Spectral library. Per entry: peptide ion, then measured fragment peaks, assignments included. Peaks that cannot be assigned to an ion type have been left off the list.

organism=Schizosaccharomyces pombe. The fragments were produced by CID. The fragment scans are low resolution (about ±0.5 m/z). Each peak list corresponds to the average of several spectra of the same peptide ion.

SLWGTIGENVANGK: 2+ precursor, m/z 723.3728
    318.2[10] [y3]
    389.2[12] [y4]
    527.3[12] [b5-H2O]
    545.2[9] [b5]
    602.3[13] [y6]
    614.5[59] [y12-H2O(2+)]
    623.5[77] [y12(2+)]
    640.3[36] [b6-H2O]
    641.4[10] [b6-H2O isotope]
    658.3[15] [b6]
    771.4[7] [y8-NH3]
    788.4[100] [y8]
    789.4[26] [y8 isotope]
    844.3[7] [b8]
    901.4[26] [y9]
    902.6[8] [y9 isotope]
    1002.5[11] [y10]
    1039.4[7] [b10-H2O]
    1041.5[10] [y11-H2O]
    1042.6[8] [y11-H2O isotope]
    1057.4[11] [b10]
    1059.5[25] [y11]
    1060.4[10] [y11 isotope]
    1110.5[10] [b11-H2O]
    1128.4[12] [b11]
    1129.4[7] [b11 isotope]
Probability correct: 99%

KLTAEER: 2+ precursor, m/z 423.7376
    175.2[6] [y1]
    225.2[3] [b2-NH3]
    242.2[5] [b2]
    304.2[32] [y2]
    397.2[2] [b4-NH3]
    415.0[100] [parent-H2O(2+)]
    433.2[2] [y3]
    504.3[7] [y4]
    525.3[5] [b5-H2O]
    543.3[16] [b5]
    544.3[3] [b5 isotope]
    587.3[2] [y5-H2O]
    605.3[65] [y5]
    606.4[12] [y5 isotope]
    672.3[3] [b6]
    700.3[5] [y6-H2O]
    718.4[61] [y6]
    719.5[17] [y6 isotope]
Probability correct: 99%